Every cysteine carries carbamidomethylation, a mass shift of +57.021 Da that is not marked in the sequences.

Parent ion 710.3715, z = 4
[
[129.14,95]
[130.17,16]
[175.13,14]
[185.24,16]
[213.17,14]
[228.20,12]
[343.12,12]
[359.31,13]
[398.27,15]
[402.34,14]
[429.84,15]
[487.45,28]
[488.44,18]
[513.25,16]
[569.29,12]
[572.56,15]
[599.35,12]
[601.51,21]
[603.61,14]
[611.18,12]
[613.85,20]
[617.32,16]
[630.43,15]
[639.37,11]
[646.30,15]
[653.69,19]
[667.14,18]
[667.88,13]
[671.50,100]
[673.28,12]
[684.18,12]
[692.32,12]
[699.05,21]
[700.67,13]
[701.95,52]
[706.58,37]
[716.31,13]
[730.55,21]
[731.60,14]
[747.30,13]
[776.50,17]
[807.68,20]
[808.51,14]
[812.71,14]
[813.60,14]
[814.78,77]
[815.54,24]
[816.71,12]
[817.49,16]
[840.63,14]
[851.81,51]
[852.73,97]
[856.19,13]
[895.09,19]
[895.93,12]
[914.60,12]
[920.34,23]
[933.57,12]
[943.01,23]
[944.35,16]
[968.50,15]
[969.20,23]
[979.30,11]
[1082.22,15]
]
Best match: GVKIDYINPHATSTPVGDDKEIEAIR 99%
Modifications: none | Calculated monoisotopic mass: 2837.4559 Da | Error: +0.3 ppm | Matched intensity: 39% | Backbone bonds with an ion: 13 of 25
Peak assignments:
a2	129.14
y1	175.13
y3	359.31
b4	398.27
y8 2+	487.45
b5	513.25
y5	601.51
y12 2+	671.50
b13 2+	699.05
y6	730.55
y22 3+	814.78
y7-H2O	840.63
y16 2+	851.81
y17 2+	920.34
b18 2+	933.57
y18 2+	968.50
y20 2+	1082.22

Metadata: Sample species: Methylorubrum extorquens PA1. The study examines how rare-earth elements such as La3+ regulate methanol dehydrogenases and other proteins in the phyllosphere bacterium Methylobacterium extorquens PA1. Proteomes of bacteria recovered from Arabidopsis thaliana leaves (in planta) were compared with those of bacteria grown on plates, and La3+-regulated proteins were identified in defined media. Sample conditions: strain: PA1; material: bacterial cells. Cleaved with trypsin. Recorded with HCD fragmentation (instrument: Orbitrap Fusion). The fragment scans are low resolution (about ±0.5 m/z).